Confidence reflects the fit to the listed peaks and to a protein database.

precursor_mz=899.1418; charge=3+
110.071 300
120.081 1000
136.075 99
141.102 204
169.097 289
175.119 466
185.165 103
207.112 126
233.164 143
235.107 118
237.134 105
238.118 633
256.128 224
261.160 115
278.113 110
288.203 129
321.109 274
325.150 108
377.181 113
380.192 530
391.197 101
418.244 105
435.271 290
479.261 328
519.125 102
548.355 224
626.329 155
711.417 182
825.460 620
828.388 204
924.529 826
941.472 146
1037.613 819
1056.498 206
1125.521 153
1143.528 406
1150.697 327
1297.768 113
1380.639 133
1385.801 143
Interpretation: IEHVFSDLDSPASFILVNYIFLR
Confidence: high, 99%
Alternatives: n/a
Chemical formula: C128H191N29O35 | Intensity explained: 93% | Source protein: Corticosteroid-binding globulin (Serpina6, P31211) | Species: Rattus norvegicus | Precursor neutral mass: 2694.404 Da
Fragment matches: 110.07 imm(H); 120.08 imm(F); 136.08 imm(Y); 141.10 internal-PA-CO; 169.10 internal-PA; 175.12 y1; 207.11 internal-FS-CO; 233.16 internal-FI-CO; 235.11 internal-FS; 237.13 internal-HV; 238.12 internal-SPA-H2O; 256.13 internal-SPA; 261.16 internal-FI; 278.11 internal-NY; 288.20 y2; 377.18 internal-VNY; 380.19 b3; 391.20 internal-NYI; 418.24 y3-NH3; 435.27 y3; 479.26 b4; 548.36 y4; 626.33 b5; 711.42 y5; 825.46 y6; 828.39 b7; 924.53 y7; 941.47 b8; 1037.61 y8; 1056.50 b9; 1125.52 b10-H2O; 1143.53 b10; 1150.70 y9; 1297.77 y10; 1380.64 b13-H2O

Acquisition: Biological source: Rattus norvegicus. Proteins were digested with trypsin.